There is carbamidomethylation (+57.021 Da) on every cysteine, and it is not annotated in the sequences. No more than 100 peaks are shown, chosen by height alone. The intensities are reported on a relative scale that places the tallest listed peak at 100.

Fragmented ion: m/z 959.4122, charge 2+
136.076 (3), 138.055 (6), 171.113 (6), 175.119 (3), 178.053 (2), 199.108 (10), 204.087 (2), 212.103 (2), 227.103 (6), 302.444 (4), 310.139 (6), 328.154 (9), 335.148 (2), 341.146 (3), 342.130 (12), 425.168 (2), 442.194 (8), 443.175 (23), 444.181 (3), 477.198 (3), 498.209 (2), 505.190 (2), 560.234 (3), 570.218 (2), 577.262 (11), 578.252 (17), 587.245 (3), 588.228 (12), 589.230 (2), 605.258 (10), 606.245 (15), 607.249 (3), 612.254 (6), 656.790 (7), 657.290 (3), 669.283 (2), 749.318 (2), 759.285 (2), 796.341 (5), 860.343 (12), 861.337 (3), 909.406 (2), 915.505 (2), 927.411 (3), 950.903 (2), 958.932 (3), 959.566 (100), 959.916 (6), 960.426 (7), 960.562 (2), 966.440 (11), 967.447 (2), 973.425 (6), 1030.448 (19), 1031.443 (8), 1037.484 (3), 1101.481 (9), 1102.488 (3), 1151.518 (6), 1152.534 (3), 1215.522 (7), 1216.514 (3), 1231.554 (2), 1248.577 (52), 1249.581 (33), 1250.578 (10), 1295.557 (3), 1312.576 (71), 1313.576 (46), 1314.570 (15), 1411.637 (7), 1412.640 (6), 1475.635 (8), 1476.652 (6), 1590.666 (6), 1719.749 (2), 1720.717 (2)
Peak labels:
- 1312.576: y11
- 1248.577: y11-CH4SO
- 1313.576: y11 iso1
- 1249.581: y11-CH4SO iso1
- 443.175: b4
- 1030.448: y8
- 606.245: b5
- 1314.570: y11 iso2
- 588.228: b5-H2O
- 342.130: internal PEN(deam)
- 860.343: y6
- 966.440: y8-CH4SO
- 199.108: b2
- 1250.578: y11-CH4SO iso2
- 328.154: b3
- 1101.481: y9
- 1475.635: y12
- 1031.443: y8 iso1
- 1215.522: y10
- 656.790: y11²⁺
- 1411.637: y12-CH4SO
- 227.103: internal PE
- 973.425: y7
- 1590.666: y13
- 612.254: y4
- 171.113: a2
- 1151.518: y10-CH4SO
- 1412.640: y12-CH4SO iso1
- 310.139: b3-H2O
- 796.341: y6-CH4SO
- 175.119: y1
- 657.290: y11²⁺ iso1
- 1295.557: y11-NH3
- 1102.488: y9 iso1
- 136.076: immonium Y
- 1037.484: y9-CH4SO
- 444.181: b4 iso1
- 927.411: parent-CH4SO²⁺
- 607.249: b5 iso1
- 967.447: y8-CH4SO iso1
- 759.285: y5
- 425.168: b4-H2O
- 212.103: internal PN
- 950.903: parent-NH3²⁺
- 505.190: internal PEN(deam)Y
- 589.230: b5-H2O iso1
- 335.148: y2
- 498.209: y3
Peptide call: TPEN(deam)YPNAGLTM(ox)NYCR, 0.70; alternatively TPENYPNAGLTM(ox)NYCR isolated at M+1, 0.25
Protein: Plasminogen (PLG, P00747)
Measured neutral mass: 1916.810 Da

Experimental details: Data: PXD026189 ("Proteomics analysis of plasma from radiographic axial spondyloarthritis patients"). The sample was taken from Homo sapiens. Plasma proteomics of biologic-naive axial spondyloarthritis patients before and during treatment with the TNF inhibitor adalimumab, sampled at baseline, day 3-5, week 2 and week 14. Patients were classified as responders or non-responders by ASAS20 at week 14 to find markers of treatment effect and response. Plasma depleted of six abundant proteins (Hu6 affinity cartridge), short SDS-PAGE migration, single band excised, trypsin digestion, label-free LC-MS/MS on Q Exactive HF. Experimental condition: material: depleted plasma; time: baseline; treatment: none (pre-treatment); clinical group: axial spondyloarthritis, non-responder. The digest was prepared with trypsin. Acquired on Q Exactive HF.